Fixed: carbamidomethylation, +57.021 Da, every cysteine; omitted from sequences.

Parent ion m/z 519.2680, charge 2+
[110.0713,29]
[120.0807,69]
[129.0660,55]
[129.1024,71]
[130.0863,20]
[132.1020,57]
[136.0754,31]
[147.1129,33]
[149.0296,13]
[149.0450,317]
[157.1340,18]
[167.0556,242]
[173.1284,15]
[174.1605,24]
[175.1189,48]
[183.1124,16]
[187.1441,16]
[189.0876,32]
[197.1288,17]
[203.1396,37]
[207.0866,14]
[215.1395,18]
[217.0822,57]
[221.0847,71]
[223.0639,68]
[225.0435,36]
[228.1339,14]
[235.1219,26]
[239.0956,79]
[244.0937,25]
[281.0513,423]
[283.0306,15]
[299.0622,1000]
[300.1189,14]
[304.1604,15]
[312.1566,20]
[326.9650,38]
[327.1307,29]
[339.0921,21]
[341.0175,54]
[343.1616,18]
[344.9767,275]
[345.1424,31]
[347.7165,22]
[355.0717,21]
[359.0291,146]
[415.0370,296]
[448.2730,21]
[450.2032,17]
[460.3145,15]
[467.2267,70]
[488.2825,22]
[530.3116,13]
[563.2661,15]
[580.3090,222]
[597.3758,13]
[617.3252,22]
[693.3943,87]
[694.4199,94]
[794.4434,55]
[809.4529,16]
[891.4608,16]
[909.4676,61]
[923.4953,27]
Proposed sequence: GADTIIYER 0.99
Mods: none
Formula: C45H72N12O16
Precursor error: +2.4 ppm
Intensity explained: 16%
Bonds covered: 7 of 8
Order taken from the database: G1-A2
Assignments: {"b2": 129.0660, "Y immonium": 136.0754, "y1": 175.1189, "b3": 244.0937, "y2": 304.1604, "b4-H2O": 327.1307, "b4": 345.1424, "y3-NH3": 450.2032, "y3": 467.2267, "y4": 580.3090, "y5": 693.3943, "y6": 794.4434, "y7-H2O": 891.4608, "y7": 909.4676}

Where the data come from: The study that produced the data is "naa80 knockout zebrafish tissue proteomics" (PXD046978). Derived from Danio rerio. Proteolysis was carried out with trypsin. Acquisition details: instrument Orbitrap Exploris 480, fragmentation HCD.